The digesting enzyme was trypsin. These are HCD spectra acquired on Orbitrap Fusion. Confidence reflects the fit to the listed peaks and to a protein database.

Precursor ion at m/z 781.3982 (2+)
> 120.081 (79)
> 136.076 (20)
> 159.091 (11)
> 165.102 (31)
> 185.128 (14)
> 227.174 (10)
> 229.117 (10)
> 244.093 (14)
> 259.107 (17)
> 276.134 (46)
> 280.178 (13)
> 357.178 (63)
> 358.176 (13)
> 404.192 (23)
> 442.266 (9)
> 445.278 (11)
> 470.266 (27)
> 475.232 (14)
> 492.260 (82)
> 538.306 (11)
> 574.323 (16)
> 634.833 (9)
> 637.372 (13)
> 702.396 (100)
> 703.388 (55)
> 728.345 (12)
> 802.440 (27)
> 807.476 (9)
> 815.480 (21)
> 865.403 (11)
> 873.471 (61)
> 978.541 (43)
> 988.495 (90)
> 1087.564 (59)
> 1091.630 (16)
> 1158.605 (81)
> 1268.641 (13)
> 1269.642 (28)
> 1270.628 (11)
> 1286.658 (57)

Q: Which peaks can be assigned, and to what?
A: 185.13 (y1) | 445.28 (y3) | 574.32 (y4) | 802.44 (y6) | 873.47 (y7) | 988.50 (y8) | 1087.56 (y9) | 1158.61 (y10) | 1286.66 (y11) | 276.13 (b2) | 404.19 (b3) | 475.23 (b4) | 1268.64 (y11-H2O) | 1269.64 (y11-NH3) | 634.83 (y11-H2O²⁺) | 259.11 (b2-NH3) | 229.12 (internal VE) | 357.18 (internal AVDA) | 120.08 (immonium F)

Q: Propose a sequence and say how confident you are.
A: FQQAVDAVEEFLR[Label:13C(6)15N(4)]
Match probability: 0.99

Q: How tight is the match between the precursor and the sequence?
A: The m/z should be 781.3979 in theory, so the error is +0.4 ppm.